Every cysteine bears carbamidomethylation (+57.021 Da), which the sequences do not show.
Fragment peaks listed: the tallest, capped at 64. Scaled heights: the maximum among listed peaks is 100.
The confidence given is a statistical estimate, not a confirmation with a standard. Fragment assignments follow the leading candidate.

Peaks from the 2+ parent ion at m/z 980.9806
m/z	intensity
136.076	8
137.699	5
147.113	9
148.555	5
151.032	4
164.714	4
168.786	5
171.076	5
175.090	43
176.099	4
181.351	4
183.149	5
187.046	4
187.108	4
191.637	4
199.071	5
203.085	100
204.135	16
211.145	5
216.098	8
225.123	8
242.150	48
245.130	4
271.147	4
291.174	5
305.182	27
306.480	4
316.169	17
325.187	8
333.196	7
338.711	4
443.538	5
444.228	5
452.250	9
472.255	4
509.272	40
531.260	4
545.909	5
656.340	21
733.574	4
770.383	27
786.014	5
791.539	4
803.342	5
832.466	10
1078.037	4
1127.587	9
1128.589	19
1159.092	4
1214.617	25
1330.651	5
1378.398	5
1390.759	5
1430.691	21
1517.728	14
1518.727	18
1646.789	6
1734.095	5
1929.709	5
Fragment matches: y1 +K = 147.113; y2 +G = 204.135; y3 +T = 305.182; y4 +F = 452.250; y5 +G = 509.272; y6 +F = 656.340; y7 +N = 770.383; y10 +FPL = 1127.587; y11 +S = 1214.617; y13 +TD = 1430.691; y14 +S = 1517.728; b2 +AM = 203.085; b3 +I = 316.169; b4 +Q = 444.228; b5 +S = 531.260; y2-NH3 = 187.108; a2 = 175.090; internal-PL-CO = 183.149; internal-PL = 211.145; internal-QS = 216.098; internal-IQ = 242.150; internal-MI = 245.130; internal-PLN = 325.187; internal-FPLN = 472.255; y14 isotope = 1518.727
Leading candidate: AMIQSTDSFPLNFGFTGK
ID confidence: very strong
Could also be: none
PTMs: none
Bond coverage: 13 of 17
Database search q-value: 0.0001
Residues the ladder does not order: A1-M2, T6-D7, F9-L11

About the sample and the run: The peptides result from digestion with trypsin. Source instrument: Q Exactive.